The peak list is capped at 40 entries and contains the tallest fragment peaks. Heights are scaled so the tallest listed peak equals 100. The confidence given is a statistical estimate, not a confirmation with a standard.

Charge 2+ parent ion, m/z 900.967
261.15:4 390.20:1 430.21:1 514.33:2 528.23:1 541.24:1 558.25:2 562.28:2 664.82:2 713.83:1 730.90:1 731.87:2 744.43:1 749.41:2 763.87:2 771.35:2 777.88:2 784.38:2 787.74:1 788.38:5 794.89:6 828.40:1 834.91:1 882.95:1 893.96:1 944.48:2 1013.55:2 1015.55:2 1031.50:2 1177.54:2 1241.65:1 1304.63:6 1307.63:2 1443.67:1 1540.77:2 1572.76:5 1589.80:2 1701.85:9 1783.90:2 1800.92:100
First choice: VIQGVC[Carbamidomethyl]LSRPETAENK, 0.99
Cleavages seen: 9 of 15 | Stretches of unproven order: Q3-V5, C6-L7, P10-E11, T12-A13, N15-K16
Interpreted peaks: y2+ 261.15, y3+ 390.20, y5+ 562.28, y7+ 788.38, y8+ 944.48, y9+ 1031.50, y11+ 1304.63, y14++ 794.89, y15+ 1701.85, b9+ 1013.55, b14+ 1540.77, y7-NH3+ 771.35, y13-NH3+ 1443.67, precursor+ 1800.92

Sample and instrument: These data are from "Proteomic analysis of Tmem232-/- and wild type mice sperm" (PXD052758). The sample is from Mus musculus. The sample: material: sperm from caudal epididymis; time: 8 weeks old; multiplexed genotypes: Tmem232 knockout and wild type. The proteins underwent trypsin digestion. Spectra were acquired on timsTOF Pro. The software merged each recognised isotope cluster into one peak at charge 1.